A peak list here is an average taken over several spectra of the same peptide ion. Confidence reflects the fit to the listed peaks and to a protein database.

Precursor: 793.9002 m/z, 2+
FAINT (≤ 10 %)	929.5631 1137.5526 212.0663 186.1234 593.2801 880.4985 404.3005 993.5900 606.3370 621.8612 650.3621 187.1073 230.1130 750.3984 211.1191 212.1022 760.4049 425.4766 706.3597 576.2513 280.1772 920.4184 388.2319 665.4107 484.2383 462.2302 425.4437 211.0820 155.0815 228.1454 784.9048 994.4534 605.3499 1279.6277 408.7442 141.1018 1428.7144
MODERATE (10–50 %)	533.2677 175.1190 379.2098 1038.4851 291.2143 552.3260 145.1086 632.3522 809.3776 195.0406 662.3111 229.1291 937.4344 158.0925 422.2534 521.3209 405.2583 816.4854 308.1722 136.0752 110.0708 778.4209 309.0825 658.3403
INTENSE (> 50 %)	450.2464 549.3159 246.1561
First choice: [+144.1021]-YAAVTQFEATDAR
ID confidence: 99%
Lower-ranked matches: none in contention
Modifications: an iTRAQ 4-plex tag on the N-terminus
Formula: C67[13C]3H107N18[15N]O23
Theoretical neutral mass: 1585.7858 Da
Intensity explained: 67%
Residues the ladder does not order: T10-D11
Explained peaks:
- y1, 175.1190
- y2, 246.1561
- y4, 462.2302
- y5, 533.2677
- y6, 662.3111
- y7, 809.3776
- y8, 937.4344
- y9, 1038.4851
- y10, 1137.5526
- y12, 1279.6277
- b1, 308.1722
- b2, 379.2098
- b3, 450.2464
- b4, 549.3159
- b5, 650.3621
- b6, 778.4209
- y1-NH3, 158.0925
- y2-H2O, 228.1454
- y2-NH3, 229.1291
- y8-NH3, 920.4184
- b5-H2O, 632.3522
- b6-H2O, 760.4049
- a1, 280.1772
- a3, 422.2534
- a4, 521.3209
- internal TQ-H2O, 212.1022
- internal TQ, 230.1130
- Y immonium, 136.0752
- whole tag, 145.1086

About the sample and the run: Material from Plasmodium falciparum was analysed. Fragmentation by HCD.